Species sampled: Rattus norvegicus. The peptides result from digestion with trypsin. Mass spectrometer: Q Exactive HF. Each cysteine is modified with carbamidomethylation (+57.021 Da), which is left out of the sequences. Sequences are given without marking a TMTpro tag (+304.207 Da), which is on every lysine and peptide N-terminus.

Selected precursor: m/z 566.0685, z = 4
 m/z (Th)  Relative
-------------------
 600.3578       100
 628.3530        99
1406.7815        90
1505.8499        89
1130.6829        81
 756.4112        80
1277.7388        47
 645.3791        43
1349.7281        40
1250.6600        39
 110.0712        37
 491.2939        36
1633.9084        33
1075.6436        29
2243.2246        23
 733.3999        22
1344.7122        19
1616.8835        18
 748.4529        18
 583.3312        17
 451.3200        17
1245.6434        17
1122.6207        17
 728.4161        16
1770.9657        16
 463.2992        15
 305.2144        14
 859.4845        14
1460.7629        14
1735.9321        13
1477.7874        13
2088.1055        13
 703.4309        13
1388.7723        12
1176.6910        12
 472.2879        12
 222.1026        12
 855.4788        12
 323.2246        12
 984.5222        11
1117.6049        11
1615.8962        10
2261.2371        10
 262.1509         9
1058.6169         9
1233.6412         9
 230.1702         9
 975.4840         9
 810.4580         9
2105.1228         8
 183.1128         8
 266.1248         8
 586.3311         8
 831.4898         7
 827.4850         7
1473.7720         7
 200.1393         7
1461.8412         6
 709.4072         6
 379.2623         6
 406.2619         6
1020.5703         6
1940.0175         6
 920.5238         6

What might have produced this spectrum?
WHQVETTPLREEK
Probability: 99%
Competing matches: none in contention

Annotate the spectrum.
600.36 is a2 | 628.35 is b2 | 1406.78 is y9 | 1505.85 is y10 | 756.41 is b3 | 1277.74 is y8 | 110.07 is immonium H | 491.29 is b1 | 1633.91 is y11 | 1075.64 is y6 | 1616.88 is y11-NH3 | 451.32 is y1 | 728.42 is a3 | 1770.97 is y12 | 463.30 is a1 | 305.21 is whole tag | 1388.77 is y9-H2O | 1176.69 is y7 | 855.48 is b4 | 984.52 is b5 | 1615.90 is y11-H2O | 1058.62 is y6-NH3 | 266.12 is internal HQ | 827.49 is a4 | 709.41 is y3

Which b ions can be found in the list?
b1, b2, b3, b4 and b5.

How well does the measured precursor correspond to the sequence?
Calculated m/z: 566.0688; error: -0.5 ppm.